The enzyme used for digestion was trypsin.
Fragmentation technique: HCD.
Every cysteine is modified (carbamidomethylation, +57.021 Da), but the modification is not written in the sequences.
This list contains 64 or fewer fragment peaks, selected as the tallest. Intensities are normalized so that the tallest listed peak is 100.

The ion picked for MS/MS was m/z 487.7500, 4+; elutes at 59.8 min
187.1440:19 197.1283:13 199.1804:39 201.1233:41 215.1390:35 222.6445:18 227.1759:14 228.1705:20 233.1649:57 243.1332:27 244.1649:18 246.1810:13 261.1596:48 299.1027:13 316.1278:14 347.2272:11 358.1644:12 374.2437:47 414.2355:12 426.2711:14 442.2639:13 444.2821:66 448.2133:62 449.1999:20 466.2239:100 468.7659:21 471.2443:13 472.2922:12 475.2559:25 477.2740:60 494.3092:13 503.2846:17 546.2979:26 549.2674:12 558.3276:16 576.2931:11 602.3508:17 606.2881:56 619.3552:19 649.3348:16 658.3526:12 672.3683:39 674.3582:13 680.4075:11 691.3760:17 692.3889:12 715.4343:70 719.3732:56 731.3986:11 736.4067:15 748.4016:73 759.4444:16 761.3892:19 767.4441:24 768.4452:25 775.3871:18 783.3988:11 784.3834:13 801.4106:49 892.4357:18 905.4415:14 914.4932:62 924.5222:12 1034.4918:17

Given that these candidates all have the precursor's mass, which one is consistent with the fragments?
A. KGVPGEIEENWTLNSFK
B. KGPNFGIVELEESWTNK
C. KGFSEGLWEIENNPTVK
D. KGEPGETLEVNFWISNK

(C)
For the b and y ions, the match counts are 1 for A, 1 for B, 12 for C and 1 for D.

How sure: high, 99%
Marked peaks:
| m/z | ion |
|---|---|
| 246.1810 | y2 +VK |
| 347.2272 | y3 +T |
| 444.2821 | y4 +P |
| 222.6445 | y4^2+ |
| 558.3276 | y5 +N |
| 672.3683 | y6 +N |
| 801.4106 | y7 +E |
| 914.4932 | y8 +I |
| 549.2674 | b5 |
| 606.2881 | b6 +G |
| 719.3732 | b7 +L |
| 1034.4918 | b9 +WE |
| 228.1705 | y2-18 |
| 426.2711 | y4-18 |
| 783.3988 | y7-18 |
| 784.3834 | y7-17 |
| 892.4357 | b16-18^2+ |
| 691.3760 | a7 |